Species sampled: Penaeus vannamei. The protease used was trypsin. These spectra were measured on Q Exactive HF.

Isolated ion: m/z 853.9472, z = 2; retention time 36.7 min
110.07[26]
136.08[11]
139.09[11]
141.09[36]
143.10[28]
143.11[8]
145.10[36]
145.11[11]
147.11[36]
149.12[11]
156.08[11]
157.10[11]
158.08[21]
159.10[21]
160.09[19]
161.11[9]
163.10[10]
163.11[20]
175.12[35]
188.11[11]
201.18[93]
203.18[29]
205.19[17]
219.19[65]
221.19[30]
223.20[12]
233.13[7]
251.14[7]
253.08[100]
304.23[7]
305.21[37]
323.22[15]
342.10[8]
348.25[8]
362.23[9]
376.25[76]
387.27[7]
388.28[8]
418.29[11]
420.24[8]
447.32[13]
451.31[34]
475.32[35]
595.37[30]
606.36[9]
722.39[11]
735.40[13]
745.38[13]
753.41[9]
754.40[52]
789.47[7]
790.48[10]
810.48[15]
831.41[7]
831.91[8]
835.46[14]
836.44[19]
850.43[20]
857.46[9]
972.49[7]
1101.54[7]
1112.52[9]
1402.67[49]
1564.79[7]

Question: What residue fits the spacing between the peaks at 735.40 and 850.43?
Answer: The separation is 115.03, consistent with aspartate (D) at residue mass 115.03.

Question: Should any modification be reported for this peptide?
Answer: Yes. To report: an iTRAQ 8-plex tag on the N-terminus and an iTRAQ 8-plex tag on K10.

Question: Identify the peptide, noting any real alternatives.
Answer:
* (+304.21)-AVMEDFDGSK(+304.21) [secure]

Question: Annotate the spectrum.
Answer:
* 451.31 = y1
* 595.37 = y3
* 857.46 = y5
* 972.49 = y6
* 1101.54 = y7
* 376.25 = b1
* 475.32 = b2
* 606.36 = b3
* 735.40 = b4
* 850.43 = b5
* 1112.52 = b7
* 420.24 = y5-H2O²⁺
* 348.25 = a1
* 447.32 = a2